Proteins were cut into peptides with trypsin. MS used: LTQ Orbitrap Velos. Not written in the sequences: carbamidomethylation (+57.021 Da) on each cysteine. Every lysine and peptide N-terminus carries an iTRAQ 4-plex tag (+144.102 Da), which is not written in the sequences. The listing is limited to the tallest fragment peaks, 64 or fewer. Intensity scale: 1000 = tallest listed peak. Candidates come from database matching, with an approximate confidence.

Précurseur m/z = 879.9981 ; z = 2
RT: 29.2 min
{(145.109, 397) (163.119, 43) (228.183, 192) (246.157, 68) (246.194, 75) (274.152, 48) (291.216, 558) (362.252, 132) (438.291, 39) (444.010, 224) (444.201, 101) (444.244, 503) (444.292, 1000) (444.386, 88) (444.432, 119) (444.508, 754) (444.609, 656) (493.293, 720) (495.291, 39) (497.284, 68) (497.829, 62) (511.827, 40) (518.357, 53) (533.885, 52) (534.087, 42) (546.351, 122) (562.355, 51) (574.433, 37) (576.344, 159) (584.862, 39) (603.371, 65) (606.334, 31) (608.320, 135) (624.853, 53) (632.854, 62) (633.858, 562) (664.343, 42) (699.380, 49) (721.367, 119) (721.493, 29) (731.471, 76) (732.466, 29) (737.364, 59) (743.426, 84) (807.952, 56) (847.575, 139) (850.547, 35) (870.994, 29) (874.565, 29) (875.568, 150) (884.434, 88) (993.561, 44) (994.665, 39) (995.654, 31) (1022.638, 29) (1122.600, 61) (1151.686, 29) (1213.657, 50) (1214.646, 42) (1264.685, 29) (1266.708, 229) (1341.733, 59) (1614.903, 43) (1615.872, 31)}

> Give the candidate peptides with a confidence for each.
EKGKFEDMAK - 99%

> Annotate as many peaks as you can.
145.109 → tag ion
246.157 → a1+
274.152 → b1+
291.216 → y1+
362.252 → y2+
493.293 → y3+
511.827 → b5++
518.357 → a2+
546.351 → b2+
576.344 → b6++
603.371 → b3+
606.334 → int. GKFE
608.320 → y4+
624.853 → b7-H2O++
633.858 → b7++
664.343 → int. KFED
699.380 → b8++
737.364 → y5+
743.426 → y9++
847.575 → a4+
870.994 → parent-H2O++
875.568 → b4+
884.434 → y6+
1022.638 → b5+
1151.686 → b6+
1213.657 → y8+
1266.708 → b7+